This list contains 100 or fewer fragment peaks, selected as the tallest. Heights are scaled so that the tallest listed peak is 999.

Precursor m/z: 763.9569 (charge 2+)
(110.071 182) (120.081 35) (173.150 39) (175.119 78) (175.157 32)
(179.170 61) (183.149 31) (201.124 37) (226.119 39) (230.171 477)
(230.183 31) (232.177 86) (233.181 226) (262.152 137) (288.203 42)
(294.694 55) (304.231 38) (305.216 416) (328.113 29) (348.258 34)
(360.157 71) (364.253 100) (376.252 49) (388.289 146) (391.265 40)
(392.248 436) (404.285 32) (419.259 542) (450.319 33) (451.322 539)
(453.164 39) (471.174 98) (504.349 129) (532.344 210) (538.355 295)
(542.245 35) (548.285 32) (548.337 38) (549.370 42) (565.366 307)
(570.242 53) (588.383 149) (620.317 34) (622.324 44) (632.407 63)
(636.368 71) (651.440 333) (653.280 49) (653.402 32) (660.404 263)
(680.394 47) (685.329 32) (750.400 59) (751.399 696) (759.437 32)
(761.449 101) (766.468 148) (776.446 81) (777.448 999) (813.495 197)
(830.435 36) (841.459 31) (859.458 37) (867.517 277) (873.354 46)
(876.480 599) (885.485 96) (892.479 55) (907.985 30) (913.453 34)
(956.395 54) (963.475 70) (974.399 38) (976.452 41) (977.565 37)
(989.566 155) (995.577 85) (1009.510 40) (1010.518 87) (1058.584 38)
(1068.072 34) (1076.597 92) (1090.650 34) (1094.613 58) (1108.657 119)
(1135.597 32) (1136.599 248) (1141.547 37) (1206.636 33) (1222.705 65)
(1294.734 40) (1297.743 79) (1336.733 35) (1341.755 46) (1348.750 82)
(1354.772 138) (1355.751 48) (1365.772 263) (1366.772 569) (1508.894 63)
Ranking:
1) [TMTpro]-NLQTDLSK[TMTpro]	near certain, 99%
Formula: C54[13C]14H117N13[15N]4O21
Monoisotopic mass: 1525.8961 Da
Mass error: +2.1 ppm
Species: Mus musculus
Residues whose order the peaks leave open: none
Fragment matches: whole tag (305.22), a1 (391.27), b1 (419.26), y1 (451.32), a2 (504.35), b2 (532.34), y2 (538.36), a3 (632.41), y3 (651.44), b3 (660.40), b4 (761.45), y4 (766.47), b5-NH3 (859.46), y5 (867.52), b5 (876.48), y6-H2O (977.57), b6 (989.57), y6 (995.58), b7-H2O (1058.58), b7 (1076.60), y7-H2O (1090.65), y7 (1108.66)

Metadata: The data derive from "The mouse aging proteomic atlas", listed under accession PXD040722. Species sampled: Mus musculus. Sample details: strain: C57BL/6J; genotype: wild type; mixed in run: ages 6, 15, 24 and 30 months. The digesting enzyme was trypsin. Source instrument: Orbitrap Fusion Lumos.